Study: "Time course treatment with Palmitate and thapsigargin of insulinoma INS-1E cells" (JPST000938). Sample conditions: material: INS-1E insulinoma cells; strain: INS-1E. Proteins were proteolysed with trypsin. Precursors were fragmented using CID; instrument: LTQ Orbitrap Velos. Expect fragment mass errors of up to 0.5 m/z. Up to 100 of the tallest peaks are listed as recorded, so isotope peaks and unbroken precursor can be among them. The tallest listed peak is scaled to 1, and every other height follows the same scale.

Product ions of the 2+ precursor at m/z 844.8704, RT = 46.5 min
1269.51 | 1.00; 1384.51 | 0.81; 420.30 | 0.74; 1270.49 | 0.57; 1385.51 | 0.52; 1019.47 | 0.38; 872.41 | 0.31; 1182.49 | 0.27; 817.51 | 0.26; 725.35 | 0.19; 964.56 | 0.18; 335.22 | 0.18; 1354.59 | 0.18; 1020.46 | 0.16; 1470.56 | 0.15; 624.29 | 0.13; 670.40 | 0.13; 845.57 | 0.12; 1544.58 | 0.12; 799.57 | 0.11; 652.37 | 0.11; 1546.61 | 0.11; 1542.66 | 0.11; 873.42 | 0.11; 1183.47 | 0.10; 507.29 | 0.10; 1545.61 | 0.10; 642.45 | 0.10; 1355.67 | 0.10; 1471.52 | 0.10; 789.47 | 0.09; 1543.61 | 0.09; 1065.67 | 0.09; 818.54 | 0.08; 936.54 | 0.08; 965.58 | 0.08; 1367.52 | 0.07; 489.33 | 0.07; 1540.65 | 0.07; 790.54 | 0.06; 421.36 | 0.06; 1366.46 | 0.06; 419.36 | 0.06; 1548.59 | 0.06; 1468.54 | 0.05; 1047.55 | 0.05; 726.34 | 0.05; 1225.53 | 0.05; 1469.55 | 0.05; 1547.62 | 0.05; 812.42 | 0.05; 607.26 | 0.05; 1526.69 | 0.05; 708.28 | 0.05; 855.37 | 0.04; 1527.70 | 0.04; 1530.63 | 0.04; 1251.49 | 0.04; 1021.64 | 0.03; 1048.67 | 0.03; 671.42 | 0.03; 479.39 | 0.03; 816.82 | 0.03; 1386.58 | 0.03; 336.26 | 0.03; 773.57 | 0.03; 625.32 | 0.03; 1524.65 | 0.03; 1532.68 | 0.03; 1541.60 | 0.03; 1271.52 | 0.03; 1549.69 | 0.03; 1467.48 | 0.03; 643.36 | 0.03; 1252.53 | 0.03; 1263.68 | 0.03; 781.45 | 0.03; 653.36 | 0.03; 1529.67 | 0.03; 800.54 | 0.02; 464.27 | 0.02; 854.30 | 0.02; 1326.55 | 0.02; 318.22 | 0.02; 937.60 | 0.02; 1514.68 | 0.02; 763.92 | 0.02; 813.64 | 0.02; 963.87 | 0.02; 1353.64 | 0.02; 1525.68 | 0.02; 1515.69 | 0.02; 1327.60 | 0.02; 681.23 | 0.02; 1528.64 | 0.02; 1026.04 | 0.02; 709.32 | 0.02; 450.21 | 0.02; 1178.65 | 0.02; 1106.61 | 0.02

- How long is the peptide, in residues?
  Residues: 10.

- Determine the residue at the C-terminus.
  Arginine [R].

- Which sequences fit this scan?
  1) [+304.2054]-DSYFFTC[+57.0215]EC[+57.0215]R	near certain

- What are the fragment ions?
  [(335.22, "y2 +C[+57.0215]R"), (464.27, "y3 +E"), (624.29, "y4 +C[+57.0215]"), (725.35, "y5 +T"), (872.41, "y6 +F"), (1019.47, "y7 +F"), (1182.49, "y8 +Y"), (1269.51, "y9 +S"), (420.30, "b1 +[+304.2054]-D"), (507.29, "b2 +S"), (670.40, "b3 +Y"), (817.51, "b4 +F"), (964.56, "b5 +F"), (1065.67, "b6 +T"), (1225.53, "b7 +C[+57.0215]"), (1354.59, "b8 +E"), (1514.68, "b9 +C[+57.0215]"), (318.22, "y2-NH3"), (607.26, "y4-NH3"), (708.28, "y5-NH3"), (854.30, "y6-H2O"), (855.37, "y6-NH3"), (1251.49, "y9-H2O"), (489.33, "b2-H2O"), (652.37, "b3-H2O"), (799.57, "b4-H2O"), (1047.55, "b6-H2O"), (479.39, "a2"), (642.45, "a3"), (789.47, "a4"), (936.54, "a5"), (421.36, "b1 isotope"), (625.32, "y4 isotope"), (671.42, "b3 isotope"), (709.32, "y5-NH3 isotope"), (726.34, "y5 isotope"), (800.54, "b4-H2O isotope"), (818.54, "b4 isotope"), (873.42, "y6 isotope"), (965.58, "b5 isotope"), (1020.46, "y7 isotope"), (1048.67, "b6-H2O isotope"), (1183.47, "y8 isotope"), (1270.49, "y9 isotope"), (1355.67, "b8 isotope"), (1515.69, "b9 isotope")]

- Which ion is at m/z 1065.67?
  That peak, m/z 1065.67, is b6: the first 6 residues (DSYFFT), charge 1+.

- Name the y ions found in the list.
  y2, y3, y4, y5, y6, y7, y8 and y9.

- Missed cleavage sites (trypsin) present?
  None.